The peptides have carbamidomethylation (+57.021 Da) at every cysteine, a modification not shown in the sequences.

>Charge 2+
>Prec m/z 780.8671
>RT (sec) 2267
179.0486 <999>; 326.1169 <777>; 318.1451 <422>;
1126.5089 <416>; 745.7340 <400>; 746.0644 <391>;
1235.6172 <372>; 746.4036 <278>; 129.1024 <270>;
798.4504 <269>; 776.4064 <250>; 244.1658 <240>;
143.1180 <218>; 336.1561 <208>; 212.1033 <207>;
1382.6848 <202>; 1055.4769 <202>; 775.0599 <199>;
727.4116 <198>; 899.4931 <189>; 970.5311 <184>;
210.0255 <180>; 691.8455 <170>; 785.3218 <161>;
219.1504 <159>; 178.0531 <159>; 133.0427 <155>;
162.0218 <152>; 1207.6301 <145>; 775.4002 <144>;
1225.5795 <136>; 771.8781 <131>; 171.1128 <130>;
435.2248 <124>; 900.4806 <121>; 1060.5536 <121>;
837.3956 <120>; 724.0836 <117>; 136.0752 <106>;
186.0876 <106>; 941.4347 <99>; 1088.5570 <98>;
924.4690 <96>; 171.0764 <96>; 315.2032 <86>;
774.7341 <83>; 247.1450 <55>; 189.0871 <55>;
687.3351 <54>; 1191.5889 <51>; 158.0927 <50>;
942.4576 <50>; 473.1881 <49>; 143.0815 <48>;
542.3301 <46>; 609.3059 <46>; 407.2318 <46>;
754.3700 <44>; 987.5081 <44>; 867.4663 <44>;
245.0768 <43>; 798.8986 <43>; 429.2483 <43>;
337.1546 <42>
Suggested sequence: STFVANRPNTFFC, 99%
Modifications: only the fixed ones | Elemental formula: C70H101N19O20S | Monoisotopic mass: 1559.7191 Da | Matched intensity: 55% | Taxon: Dictyostelium discoideum | Residues whose order the peaks leave open: S1-T2, P8-N9
Interpreted peaks: imm C(cam) 133.04 | internal AN-CO 158.09 | b2-H2O 171.08 | y1 179.05 | internal AN 186.09 | b2 189.09 | internal PN 212.10 | internal FV-CO 219.15 | internal FV 247.15 | b3-H2O 318.15 | y2 326.12 | b3 336.16 | a4 407.23 | b4 435.22 | y3 473.19 | b11-H2O++ 609.31 | b12++ 691.85 | b7 776.41 | y6 785.32 | y7 941.43 | b9 987.51 | y8 1055.48 | a10 1060.55 | b10 1088.56 | y9 1126.51 | a11 1207.63 | y10 1225.58 | b11 1235.62 | b12 1382.68
Further peaks fit a co-eluting peptide: GLDEKPNIGLDSMATANALNAPK [z=3] - b2 171.11 | y2 244.17 | y3 315.20 | y4 429.25 | y5 542.33 | y7 727.41 | b7 754.37 | y8 798.45 | y9 899.49 | y10 970.53

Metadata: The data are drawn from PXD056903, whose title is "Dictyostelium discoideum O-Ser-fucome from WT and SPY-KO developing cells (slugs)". Source organism: Dictyostelium discoideum. Recorded for this sample: strain: AX3; genotype: wild type; treatment: immunoprecipitation with anti-O-Ser-fucose antibody; extract: anti-FOS immunoprecipitate. Proteolysis: trypsin. Instrument: Q Exactive Plus (fragmentation by HCD).